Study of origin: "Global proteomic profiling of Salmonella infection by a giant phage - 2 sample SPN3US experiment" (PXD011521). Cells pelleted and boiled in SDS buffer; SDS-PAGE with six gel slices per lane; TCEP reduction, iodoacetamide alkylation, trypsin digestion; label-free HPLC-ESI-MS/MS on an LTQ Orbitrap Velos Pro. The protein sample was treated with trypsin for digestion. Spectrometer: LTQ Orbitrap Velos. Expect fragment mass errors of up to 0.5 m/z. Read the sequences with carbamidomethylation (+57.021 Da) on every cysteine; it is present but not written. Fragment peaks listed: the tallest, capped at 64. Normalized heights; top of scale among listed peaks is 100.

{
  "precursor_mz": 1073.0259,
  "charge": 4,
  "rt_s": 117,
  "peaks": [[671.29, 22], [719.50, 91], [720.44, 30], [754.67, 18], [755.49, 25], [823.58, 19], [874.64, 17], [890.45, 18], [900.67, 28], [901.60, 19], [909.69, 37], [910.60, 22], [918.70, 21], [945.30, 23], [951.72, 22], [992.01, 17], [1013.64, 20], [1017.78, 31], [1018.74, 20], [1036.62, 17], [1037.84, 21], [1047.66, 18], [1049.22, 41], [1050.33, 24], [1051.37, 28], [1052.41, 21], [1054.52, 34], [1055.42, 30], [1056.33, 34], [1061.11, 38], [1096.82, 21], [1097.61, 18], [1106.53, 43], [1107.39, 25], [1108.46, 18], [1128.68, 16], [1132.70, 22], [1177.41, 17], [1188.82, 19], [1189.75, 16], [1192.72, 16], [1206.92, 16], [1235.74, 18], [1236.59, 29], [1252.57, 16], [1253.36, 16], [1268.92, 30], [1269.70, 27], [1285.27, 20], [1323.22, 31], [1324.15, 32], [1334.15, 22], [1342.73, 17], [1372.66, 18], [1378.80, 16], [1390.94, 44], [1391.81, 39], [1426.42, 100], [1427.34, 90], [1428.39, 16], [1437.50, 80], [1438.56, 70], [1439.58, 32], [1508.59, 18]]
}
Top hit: KLEEHGALANTIVVVATASESAALQYLAPYAGCAM[Oxidation]GEYFR as its M+1 isotope - very likely
Molecular formula: C190H295N49O60S2 | Calculated monoisotopic mass: 4287.0980 Da
Peak annotations: 671.29 y5, 719.50 y12++, 823.58 b16++, 909.69 b18++, 1013.64 y17++, 1017.78 b20++, 1049.22 y8, 1050.33 y8 M+1, 1061.11 b21++, 1096.82 b22++, 1106.53 y9, 1107.39 y9 M+1, 1177.41 y10, 1188.82 b24++, 1192.72 y21++, 1252.57 b25++, 1268.92 b37+++, 1323.22 b38+++, 1334.15 b26++, 1390.94 b27++, 1426.42 b28++, 1437.50 y12, 1438.56 y12 M+1, 1508.59 y13